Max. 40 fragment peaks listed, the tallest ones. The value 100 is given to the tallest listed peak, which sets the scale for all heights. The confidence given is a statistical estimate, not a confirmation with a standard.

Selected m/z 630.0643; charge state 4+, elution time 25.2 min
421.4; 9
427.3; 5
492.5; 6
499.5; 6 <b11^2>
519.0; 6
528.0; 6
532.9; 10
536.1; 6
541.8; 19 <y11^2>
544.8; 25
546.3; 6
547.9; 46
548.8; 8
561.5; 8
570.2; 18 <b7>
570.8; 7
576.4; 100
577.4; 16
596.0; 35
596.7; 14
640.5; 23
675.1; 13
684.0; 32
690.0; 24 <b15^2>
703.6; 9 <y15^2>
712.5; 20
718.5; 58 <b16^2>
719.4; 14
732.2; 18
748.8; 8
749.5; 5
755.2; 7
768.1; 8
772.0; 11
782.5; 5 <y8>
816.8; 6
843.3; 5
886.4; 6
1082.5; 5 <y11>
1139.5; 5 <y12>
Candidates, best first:
1. GETGAPGLKGENGLPGENGAPGPMGPR [probable]
Molecular formula: C105H169N33O37S
Intensity explained: 23%
Bond coverage: 6 of 26
Protein: Collagen alpha-1(III) chain (COL3A1, P02461)
Measured neutral mass: 2516.228 Da
Order not shown by the fragments: G1-G7, L8-E11, G13-P15, E17-G19, A20-R27

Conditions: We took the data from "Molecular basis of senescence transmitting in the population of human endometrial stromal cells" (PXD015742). The sample comes from Homo sapiens. The digestion used trypsin. The measurements were made on LTQ Orbitrap Velos. Fragment masses are of low resolution, good to about 0.5 m/z.